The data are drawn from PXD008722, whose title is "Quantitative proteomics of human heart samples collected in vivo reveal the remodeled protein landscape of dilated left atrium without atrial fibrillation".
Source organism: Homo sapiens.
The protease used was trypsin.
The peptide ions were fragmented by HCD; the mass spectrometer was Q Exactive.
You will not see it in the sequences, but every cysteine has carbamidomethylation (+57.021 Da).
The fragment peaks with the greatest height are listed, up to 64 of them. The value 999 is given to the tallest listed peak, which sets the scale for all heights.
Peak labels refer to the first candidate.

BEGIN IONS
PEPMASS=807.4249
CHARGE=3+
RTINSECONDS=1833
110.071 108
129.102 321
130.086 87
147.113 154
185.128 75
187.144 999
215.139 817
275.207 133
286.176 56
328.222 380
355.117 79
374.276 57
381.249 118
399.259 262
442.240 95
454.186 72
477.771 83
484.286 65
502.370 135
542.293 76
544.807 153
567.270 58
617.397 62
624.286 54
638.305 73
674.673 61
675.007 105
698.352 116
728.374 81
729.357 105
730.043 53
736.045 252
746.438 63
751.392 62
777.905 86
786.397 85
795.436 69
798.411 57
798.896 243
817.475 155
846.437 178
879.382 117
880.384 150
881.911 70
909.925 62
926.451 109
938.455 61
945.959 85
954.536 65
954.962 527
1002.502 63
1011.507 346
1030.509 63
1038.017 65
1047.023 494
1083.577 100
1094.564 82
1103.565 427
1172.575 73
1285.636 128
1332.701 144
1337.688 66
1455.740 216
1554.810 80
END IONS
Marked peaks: 147.113 [y1+] | 275.207 [y2+] | 374.276 [y3+] | 502.370 [y4+] | 617.397 [y5+] | 746.438 [y6+] | 817.475 [y7+] | 954.536 [y8+] | 477.771 [y8++] | 1083.577 [y9+] | 542.293 [y9++] | 1285.636 [y11+] | 1455.740 [y13+] | 728.374 [y13++] | 1554.810 [y14+] | 777.905 [y14++] | 846.437 [y15++] | 926.451 [y16++] | 954.962 [y17++] | 1011.507 [y18++] | 1047.023 [y19++] | 698.352 [y19+++] | 1103.565 [y20++] | 736.045 [y20+++] | 215.139 [b2+] | 328.222 [b3+] | 399.259 [b4+] | 1337.688 [b13+] | 129.102 [y1-H2O+] | 130.086 [y1-NH3+] | 945.959 [y17-H2O++] | 1002.502 [y18-H2O++] | 1038.017 [y19-H2O++] | 1094.564 [y20-H2O++] | 381.249 [b4-H2O+] | 187.144 [a2+] | 185.128 [internal LA] | 355.117 [internal GCH] | 454.186 [internal GCHV] | 110.071 [imm. H]
Candidate peptides:
1. TLLALGCHVGISDEHAEDKVKK, probability 99%
Formula: C104H174N30O34S
Calculated mass: 2419.2529 Da
Precursor error: -0.0 ppm
Cleavages seen: 18 of 21
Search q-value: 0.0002
From protein: Ryanodine receptor 2 (RYR2, Q92736)
Location: 942-963
Organism: Homo sapiens
Stretches of unproven order: T1-L2, G10-I11, S12-D13